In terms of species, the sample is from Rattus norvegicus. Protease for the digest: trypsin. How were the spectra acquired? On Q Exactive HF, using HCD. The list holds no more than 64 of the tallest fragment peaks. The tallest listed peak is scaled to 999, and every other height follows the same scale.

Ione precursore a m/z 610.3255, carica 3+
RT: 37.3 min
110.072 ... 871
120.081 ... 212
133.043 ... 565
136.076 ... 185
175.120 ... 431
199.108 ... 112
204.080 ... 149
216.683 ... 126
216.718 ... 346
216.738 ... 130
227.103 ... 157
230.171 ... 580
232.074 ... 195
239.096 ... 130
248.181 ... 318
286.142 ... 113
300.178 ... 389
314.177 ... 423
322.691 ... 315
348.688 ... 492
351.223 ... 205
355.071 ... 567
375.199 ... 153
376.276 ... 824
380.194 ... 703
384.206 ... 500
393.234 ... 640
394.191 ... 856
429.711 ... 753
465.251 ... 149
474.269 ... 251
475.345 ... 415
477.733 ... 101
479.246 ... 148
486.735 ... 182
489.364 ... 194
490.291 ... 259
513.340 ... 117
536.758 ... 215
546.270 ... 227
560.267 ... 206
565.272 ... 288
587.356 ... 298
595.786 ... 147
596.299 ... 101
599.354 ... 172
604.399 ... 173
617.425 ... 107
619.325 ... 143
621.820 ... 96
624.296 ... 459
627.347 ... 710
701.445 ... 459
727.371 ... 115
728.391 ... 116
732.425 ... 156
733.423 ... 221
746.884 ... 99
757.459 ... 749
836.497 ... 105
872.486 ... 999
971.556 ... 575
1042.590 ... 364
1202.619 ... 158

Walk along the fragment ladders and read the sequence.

Taking the precursor at m/z 610.3255 with its charge of 3+, we get a neutral mass of 1827.955 Da.

Start at 19.018 (water plus a proton) and follow the y series from the C-terminus:
y1 175.120: +156.102 = R
y3 375.199: +200.079 = a gap (could be A + E, in either order)
y4 474.269: +99.070 = V
y5 587.356: +113.087 = L/I
y7 757.459: +170.103 = a gap (could be A + V, or G + L/I, in either order)
y8 872.486: +115.027 = possibly D
y9 971.556: +99.070 = V
y10 1042.590: +71.034 = A
y11 1202.619: +160.029 = C(+57.02)
Final y -> MH+: 626.34 = an unassigned stretch

b-ion ladder, read starting at the N-terminus, from a single proton (1.007):
b1 393.234: +392.227 = Y with the terminal +229.16
b2 490.291: +97.057 = P
b3 627.347: +137.056 = H

These singly charged ions give only part of the sequence: [TMT6plex]-YPHC[Carbamidomethyl]AV(115.027 Da)(170.103 Da)LV(200.079 Da)R. Any L could be I.

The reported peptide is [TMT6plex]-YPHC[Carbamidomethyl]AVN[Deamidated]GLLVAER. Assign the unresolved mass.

N[Deamidated] weighs 115.027, for the gap of 115.027.
GL weighs 170.106, for the gap of 170.103.
AE weighs 200.080, for the gap of 200.079.
Whole peptide: calculated 1827.950 Da, measured 1827.955.

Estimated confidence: almost certain, 99%
Interpreted peaks:
110.072	imm. H
133.043	imm. C(cam)
136.076	imm. Y
175.120	y1
204.080	int C[Carbamidomethyl]A-CO
230.171	whole tag
232.074	int C[Carbamidomethyl]A
286.142	int AVN[Deamidated]
314.177	b3++
375.199	y3
393.234	b1
394.191	b4++
429.711	b5++
474.269	y4
479.246	b6++
490.291	b2
536.758	b7++
565.272	b8++
587.356	y5
599.354	a3
627.347	b3
757.459	y7
872.486	y8
971.556	y9
1042.590	y10
1202.619	y11